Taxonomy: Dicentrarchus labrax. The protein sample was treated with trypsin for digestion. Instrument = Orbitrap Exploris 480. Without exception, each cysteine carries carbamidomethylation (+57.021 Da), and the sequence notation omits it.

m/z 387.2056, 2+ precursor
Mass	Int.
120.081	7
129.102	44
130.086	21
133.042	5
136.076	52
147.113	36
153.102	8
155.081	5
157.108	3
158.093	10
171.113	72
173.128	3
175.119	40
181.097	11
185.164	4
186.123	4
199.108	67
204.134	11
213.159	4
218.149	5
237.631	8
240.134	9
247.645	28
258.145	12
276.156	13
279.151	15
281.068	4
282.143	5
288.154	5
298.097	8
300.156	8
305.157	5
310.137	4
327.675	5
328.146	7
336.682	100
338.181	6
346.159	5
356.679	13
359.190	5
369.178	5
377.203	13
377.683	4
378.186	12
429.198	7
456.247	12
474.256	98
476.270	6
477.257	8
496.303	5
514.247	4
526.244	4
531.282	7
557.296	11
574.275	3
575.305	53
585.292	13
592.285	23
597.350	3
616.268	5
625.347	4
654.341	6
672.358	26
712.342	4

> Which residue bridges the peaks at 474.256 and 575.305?
Spacing 101.049 -> threonine (T), residue mass 101.048.

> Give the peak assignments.
147.113 (y1), 276.156 (y2), 377.203 (y3), 474.256 (y4), 237.631 (y4^2), 575.305 (y5), 288.154 (y5^2), 672.358 (y6), 336.682 (y6^2), 199.108 (b2), 300.156 (b3), 129.102 (y1-18), 130.086 (y1-17), 258.145 (y2-18), 359.190 (y3-18), 456.247 (y4-18), 557.296 (y5-18), 279.151 (y5-18^2), 654.341 (y6-18), 327.675 (y6-18^2), 181.097 (b2-18), 282.143 (b3-18), 171.113 (a2), 429.198 (TPTE internal)

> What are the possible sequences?
TPTPTEK, probability 0.99

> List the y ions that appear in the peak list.
y1, y2, y3, y4, y5 and y6.

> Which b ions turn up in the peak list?
b2 and b3.